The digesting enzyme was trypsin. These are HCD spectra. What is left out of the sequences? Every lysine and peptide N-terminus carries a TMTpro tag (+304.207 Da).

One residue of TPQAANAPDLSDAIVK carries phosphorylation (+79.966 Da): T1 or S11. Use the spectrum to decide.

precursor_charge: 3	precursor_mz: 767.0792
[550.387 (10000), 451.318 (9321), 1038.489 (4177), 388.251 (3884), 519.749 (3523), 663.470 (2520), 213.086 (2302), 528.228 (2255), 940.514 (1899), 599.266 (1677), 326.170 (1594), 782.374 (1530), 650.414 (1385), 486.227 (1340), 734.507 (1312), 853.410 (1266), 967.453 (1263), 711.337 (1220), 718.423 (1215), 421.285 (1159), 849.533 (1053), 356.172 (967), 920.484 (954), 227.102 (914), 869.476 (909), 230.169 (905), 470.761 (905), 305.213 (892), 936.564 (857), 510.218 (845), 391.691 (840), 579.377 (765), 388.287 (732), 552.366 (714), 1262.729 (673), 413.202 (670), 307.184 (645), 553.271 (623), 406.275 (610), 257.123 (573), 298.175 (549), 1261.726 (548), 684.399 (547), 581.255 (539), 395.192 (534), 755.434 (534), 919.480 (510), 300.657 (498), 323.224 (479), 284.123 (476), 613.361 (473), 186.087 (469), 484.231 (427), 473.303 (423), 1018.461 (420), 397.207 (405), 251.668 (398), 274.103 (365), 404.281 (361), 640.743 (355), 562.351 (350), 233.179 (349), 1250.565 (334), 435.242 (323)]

There is a fit between b1 at 486.227, b4 at 782.374 and b7 at 1038.489 and T1, and none between b1 at 486.227, b4 at 782.374 and b7 at 1038.489 and S11. Result: site T1, T(+79.97)PQAANAPDLSDAIVK.

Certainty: 99%
Interpreted peaks:
186.087  internal AN
213.086  internal PD
257.123  internal AAN
274.103  internal SDA
284.123  internal APD
305.213  tag ion
326.170  internal PDL
397.207  internal APDL
413.202  internal PDLS
451.318  y1
486.227  b1
528.228  internal PDLSD
550.387  y2
553.271  internal PQAANA
599.266  internal PDLSDA
613.361  b3-H3PO4
663.470  y3
684.399  b4-H3PO4
711.337  b3
734.507  y4
755.434  b5-H3PO4
782.374  b4
849.533  y5
853.410  b5
869.476  b6-H3PO4
936.564  y6
940.514  b7-H3PO4
967.453  b6
1038.489  b7
1250.565  b9
1261.726  y9
1262.729  y9 iso1